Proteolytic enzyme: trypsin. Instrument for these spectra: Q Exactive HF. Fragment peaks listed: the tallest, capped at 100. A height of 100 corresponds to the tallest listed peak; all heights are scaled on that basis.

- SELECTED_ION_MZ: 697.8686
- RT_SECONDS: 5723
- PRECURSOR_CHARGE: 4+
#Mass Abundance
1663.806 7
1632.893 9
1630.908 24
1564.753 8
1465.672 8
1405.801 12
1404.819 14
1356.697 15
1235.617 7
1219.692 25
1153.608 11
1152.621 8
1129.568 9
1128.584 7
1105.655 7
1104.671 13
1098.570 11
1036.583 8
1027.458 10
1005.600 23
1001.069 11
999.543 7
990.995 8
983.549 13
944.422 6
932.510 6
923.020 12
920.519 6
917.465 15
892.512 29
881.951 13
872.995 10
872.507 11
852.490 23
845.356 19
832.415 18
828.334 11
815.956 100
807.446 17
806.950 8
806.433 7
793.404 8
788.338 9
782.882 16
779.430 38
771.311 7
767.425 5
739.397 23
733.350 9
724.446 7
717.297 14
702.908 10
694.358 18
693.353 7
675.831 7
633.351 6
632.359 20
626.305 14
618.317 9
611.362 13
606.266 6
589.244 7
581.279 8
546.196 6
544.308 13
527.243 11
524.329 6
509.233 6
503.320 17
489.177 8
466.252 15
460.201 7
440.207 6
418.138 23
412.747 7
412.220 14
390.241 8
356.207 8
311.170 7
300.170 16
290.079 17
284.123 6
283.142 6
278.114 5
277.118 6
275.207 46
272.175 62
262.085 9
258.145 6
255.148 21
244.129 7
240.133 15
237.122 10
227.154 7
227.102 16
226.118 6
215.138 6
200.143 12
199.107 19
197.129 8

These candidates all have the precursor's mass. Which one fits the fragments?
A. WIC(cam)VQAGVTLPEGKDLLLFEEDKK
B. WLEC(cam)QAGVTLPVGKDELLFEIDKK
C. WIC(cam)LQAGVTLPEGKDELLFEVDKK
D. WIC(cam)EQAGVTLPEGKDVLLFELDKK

WIC(cam)EQAGVTLPEGKDVLLFELDKK, option D. b and y ions matched: 5 for A, 21 for B, 5 for C and 26 for D.

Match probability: 0.99
Peak annotations: y14^2 (815.956), a2 (272.175), y2 (275.207), y6 (779.430), y7 (892.512), y10 (1219.692), y14 (1630.908), y8 (1005.600), internal C(cam)EQ (418.138), y5 (632.359), b7 (845.356), internal PE-CO (199.107), y4 (503.320), internal C(cam)E (290.079), y14-NH3^2 (807.446), b2 (300.170), internal PE (227.102), internal GVT-H2O (240.133), internal PEGK (412.220), y12 (1404.819), b5 (717.297), y14^3 (544.308), y9 (1104.671), y16^2 (923.020), internal PEGKD (527.243), y18^2 (1001.069), b7-NH3 (828.334), y15^2 (872.507), b9-H2O (1027.458), y12^2 (702.908), b6 (788.338), internal C(cam)E-CO (262.085), y19^2 (1036.583), y3 (390.241), y14-H2O^2 (806.950), internal TL-H2O (197.129), internal C(cam)EQA (489.177), b3 (460.201), internal KD (244.129), b4 (589.244), b6-NH3 (771.311), internal FE (277.118), internal TL (215.138), internal PEG (284.123), internal GVT (258.145), b8 (944.422), y13^2 (767.425)